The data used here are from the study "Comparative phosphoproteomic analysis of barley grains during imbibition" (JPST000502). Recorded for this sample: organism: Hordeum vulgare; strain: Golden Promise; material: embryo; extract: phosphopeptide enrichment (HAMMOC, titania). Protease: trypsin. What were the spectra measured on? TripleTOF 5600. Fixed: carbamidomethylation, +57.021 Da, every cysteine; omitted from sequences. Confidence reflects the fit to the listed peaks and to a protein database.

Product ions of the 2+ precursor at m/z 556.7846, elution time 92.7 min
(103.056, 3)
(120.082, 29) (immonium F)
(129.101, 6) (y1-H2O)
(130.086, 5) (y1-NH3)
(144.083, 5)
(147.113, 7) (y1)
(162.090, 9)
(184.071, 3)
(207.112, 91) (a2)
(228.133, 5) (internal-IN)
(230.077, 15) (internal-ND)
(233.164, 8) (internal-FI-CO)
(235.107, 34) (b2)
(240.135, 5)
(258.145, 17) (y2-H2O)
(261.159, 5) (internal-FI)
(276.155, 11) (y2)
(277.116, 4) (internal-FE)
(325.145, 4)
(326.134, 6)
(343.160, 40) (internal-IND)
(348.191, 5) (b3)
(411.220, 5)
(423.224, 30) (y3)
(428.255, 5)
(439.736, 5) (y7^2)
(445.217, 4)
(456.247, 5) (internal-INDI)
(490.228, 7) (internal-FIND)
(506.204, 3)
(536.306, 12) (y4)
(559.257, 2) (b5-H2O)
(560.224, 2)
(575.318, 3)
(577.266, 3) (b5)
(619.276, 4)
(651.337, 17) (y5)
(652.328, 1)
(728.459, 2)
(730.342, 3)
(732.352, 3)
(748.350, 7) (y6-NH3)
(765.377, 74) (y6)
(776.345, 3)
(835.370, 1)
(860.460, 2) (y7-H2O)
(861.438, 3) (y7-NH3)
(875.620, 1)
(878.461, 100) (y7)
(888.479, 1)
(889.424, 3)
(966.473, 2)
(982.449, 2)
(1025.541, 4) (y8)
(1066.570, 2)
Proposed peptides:
1. SFINDIFEK, 0.99
Elemental formula: C52H77N11O16
Precursor mass error: -0.3 ppm
Bond coverage: 8 of 8
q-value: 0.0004
Precursor neutral mass: 1111.555 Da
Termini: one end was not made by the enzyme
Order not fixed by the main ion series: none